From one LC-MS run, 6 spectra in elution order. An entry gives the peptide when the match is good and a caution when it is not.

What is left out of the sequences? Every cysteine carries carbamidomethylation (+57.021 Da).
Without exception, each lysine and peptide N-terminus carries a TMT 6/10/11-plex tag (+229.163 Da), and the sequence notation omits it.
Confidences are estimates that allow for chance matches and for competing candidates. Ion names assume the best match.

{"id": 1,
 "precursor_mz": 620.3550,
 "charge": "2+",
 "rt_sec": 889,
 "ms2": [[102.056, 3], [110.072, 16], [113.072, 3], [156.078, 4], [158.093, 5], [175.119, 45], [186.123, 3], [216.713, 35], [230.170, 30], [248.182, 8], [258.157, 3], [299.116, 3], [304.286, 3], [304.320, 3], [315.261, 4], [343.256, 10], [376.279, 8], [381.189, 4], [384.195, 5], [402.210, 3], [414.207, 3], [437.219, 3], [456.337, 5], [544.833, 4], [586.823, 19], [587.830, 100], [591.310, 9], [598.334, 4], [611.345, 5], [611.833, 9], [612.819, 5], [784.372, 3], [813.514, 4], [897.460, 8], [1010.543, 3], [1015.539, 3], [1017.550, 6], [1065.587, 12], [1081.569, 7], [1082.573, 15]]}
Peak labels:
175.119: y1
784.372: y6
897.460: y7
343.256: b1
456.337: b2
813.514: b5
1065.587: b7
158.093: y1-NH3
315.261: a1
611.345: p-H2O++
611.833: p-NH3++
110.072: imm H
230.170: intact tag
Top candidate: LITQQHDR
Confidence in the match: 95%
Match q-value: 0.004
Protein match: GRIP and coiled-coil domain-containing protein 1 (Gcc1, A6IEA5)
Residues: 229-236
Organism: Rattus norvegicus
Residues the ladder does not order: T3-Q5, H6-D7

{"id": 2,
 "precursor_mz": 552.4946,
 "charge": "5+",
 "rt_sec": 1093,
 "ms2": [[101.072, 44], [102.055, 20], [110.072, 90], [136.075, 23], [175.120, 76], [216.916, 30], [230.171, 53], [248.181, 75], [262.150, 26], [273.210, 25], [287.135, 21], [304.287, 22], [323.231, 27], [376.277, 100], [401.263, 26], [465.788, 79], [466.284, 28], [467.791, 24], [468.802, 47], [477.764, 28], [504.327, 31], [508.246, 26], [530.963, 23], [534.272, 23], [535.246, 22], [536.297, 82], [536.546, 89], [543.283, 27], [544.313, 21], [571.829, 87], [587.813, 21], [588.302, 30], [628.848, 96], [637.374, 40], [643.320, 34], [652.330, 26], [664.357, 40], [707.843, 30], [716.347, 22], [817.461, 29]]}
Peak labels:
376.277: y1
504.327: y2
817.461: y5
477.764: y6++
587.813: y8++
652.330: y9++
401.263: b3++
465.788: b4++
571.829: b6++
628.848: b7++
664.357: b8++
643.320: y9-H2O++
707.843: y10-NH3++
101.072: imm Q
102.055: imm E
110.072: imm H
136.075: imm Y
230.171: intact tag
Top candidate: VKDEPDNAQEYGHGQQQK
Confidence in the match: 99%
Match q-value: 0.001
Protein match: Zinc finger MYM-type containing 4 (Zmym4, A0A8I5YBQ0)
Residues: 277-294
Organism: Rattus norvegicus
Residues the ladder does not order: V1-D3, P5-D6, Y11-G12, G14-Q16

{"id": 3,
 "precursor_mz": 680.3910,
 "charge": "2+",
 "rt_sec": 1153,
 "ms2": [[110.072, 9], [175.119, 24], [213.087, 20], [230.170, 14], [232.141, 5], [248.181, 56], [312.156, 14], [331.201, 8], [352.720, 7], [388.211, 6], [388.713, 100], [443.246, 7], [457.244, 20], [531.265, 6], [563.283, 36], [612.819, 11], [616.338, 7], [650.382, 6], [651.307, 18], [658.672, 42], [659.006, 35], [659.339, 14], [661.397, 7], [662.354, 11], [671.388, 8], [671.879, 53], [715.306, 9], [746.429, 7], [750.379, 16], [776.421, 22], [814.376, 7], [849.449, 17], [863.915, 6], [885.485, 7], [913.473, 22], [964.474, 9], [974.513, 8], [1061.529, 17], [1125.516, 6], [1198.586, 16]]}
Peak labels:
175.119: y1
974.513: y9
671.388: p-H2O++
671.879: p-NH3++
230.170: intact tag
Top candidate: RAEVLMGAQR
Confidence in the match: 60%
Also possible: none of these (40%)

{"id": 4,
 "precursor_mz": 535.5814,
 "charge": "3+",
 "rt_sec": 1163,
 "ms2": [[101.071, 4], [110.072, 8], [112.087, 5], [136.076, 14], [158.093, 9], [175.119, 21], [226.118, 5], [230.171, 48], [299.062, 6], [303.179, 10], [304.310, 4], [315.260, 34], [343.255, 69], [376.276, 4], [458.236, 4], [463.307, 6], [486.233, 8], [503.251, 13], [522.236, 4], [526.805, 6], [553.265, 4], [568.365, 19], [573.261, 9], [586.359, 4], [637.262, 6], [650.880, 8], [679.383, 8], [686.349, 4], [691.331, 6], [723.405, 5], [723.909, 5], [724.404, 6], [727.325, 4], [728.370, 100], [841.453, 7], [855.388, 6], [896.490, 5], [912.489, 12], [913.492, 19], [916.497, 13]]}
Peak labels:
175.119: y1
522.236: y4
637.262: y5
553.265: b2
727.325: b4
855.388: b5
158.093: y1-NH3
458.236: y4-CH4SO
573.261: y5-CH4SO
686.349: y6-CH4SO
101.071: imm Q
112.087: imm R-NH3
136.076: imm Y
230.171: intact tag
Top candidate: YCSSQIDAEM[Oxidation]R
Confidence in the match: 90%
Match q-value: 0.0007
Protein match: Vitamin D-binding protein (Gc, P04276)
Residues: 461-471
Organism: Rattus norvegicus
Residues the ladder does not order: Y1-C2, A8-M10

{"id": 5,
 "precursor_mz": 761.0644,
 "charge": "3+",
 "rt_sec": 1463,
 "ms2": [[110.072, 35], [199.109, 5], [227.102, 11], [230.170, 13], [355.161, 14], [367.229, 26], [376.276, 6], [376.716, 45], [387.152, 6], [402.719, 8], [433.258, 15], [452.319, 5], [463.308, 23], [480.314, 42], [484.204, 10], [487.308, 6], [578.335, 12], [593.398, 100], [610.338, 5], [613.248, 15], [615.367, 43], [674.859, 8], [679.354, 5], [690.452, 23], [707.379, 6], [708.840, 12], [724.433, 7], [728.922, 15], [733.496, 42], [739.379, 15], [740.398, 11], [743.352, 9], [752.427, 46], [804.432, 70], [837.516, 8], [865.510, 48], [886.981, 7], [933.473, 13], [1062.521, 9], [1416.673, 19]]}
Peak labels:
376.276: y1
463.308: y2
578.335: y3
707.379: y4
804.432: y5
402.719: y5++
933.473: y6
1062.521: y7
1416.673: y10
708.840: y10++
487.308: b3
615.367: b4
752.427: b5
376.716: b5++
865.510: b6
433.258: b6++
610.338: b9++
674.859: b10++
739.379: b11++
724.433: a5
837.516: a6
199.109: internal PE-CO
227.102: internal PE
355.161: internal PEQ
387.152: internal EQE
484.204: internal PEQE
613.248: internal PEQEE
110.072: imm H
230.170: intact tag
Top candidate: GSIQHLPEQEEPEDSK
Confidence in the match: 99%
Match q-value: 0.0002
Protein match: Fetuin-B (Fetub, Q9QX79)
Residues: 302-317
Organism: Rattus norvegicus
Residues the ladder does not order: G1-I3, P7-Q9

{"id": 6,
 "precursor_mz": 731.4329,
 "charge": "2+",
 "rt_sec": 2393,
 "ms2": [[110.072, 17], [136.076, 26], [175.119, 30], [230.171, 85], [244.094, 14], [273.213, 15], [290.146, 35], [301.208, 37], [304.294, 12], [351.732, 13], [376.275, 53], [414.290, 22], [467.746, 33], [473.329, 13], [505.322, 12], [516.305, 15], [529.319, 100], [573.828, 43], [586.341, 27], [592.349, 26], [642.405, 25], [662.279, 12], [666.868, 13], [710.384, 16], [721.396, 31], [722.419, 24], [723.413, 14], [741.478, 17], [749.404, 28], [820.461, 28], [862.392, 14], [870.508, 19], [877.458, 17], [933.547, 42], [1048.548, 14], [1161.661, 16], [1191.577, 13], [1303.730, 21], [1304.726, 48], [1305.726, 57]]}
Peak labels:
376.275: y1
505.322: y2
592.349: y3
721.396: y4
820.461: y5
933.547: y6
1161.661: y8
301.208: b1
414.290: b2
529.319: b3
642.405: b4
741.478: b5
870.508: b6
273.213: a1
722.419: p-H2O++
230.171: intact tag
Top candidate: ALDIVESEK
Confidence in the match: 99%
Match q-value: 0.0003
Residues the ladder does not order: none

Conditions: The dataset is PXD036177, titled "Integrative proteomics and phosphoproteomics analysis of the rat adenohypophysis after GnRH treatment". Sample species: Rattus norvegicus. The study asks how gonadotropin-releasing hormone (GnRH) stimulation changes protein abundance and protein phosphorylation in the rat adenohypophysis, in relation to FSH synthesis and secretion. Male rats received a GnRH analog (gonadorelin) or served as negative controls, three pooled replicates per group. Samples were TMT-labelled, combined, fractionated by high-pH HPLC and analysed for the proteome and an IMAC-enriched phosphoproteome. Conditions of this sample: material: adenohypophysis; multiplexed conditions: negative control and GnRH (gonadorelin) treated. Enzyme used for proteolysis: trypsin. Fragmentation by HCD; spectra measured on Q Exactive HF.